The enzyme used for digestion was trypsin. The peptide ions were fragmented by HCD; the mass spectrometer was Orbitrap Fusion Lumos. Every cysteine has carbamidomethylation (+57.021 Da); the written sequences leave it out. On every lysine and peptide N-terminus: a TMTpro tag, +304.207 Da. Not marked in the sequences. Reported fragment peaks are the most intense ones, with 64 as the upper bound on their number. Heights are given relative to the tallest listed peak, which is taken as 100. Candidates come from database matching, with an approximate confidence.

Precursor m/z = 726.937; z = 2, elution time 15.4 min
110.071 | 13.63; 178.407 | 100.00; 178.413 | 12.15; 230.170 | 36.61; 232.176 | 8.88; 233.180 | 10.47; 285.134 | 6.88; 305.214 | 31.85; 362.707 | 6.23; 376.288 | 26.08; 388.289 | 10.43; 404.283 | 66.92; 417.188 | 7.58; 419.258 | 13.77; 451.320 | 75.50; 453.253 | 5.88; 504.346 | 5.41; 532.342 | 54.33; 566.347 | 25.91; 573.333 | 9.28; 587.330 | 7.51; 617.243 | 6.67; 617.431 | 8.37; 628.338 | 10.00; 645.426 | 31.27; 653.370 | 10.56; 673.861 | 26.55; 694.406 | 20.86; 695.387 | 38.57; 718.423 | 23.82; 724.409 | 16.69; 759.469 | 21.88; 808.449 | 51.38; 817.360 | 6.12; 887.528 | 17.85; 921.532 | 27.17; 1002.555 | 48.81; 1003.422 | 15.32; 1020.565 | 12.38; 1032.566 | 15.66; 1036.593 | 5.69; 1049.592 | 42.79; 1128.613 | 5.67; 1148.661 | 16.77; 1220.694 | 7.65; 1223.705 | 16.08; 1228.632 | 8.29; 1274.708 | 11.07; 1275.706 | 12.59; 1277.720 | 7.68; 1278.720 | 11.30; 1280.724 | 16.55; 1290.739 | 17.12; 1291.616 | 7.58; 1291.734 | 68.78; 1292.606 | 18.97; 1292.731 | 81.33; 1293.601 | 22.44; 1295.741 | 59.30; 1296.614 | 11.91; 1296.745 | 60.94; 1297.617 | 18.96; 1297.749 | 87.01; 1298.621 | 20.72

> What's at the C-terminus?
Lysine (K)

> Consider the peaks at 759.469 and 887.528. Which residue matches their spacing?
The match is glutamine (Q): gap 128.059, residue mass 128.059.

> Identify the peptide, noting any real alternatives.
{"VQINQDK": "99%"}

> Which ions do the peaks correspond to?
tag ion 305.214
a1 376.288
b1 404.283
y1 451.320
a2 504.346
b2 532.342
y2 566.347
a3 617.431
b3 645.426
y3 694.406
parent-17(2+) 718.423
b4 759.469
y4 808.449
b5 887.528
y5 921.532
b6 1002.555
y6-17 1032.566
y6 1049.592

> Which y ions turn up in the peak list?
y1, y2, y3, y4, y5 and y6.

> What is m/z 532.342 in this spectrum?
Peak m/z 532.342 -> b2: the first 2 residues (VQ), charge 1+.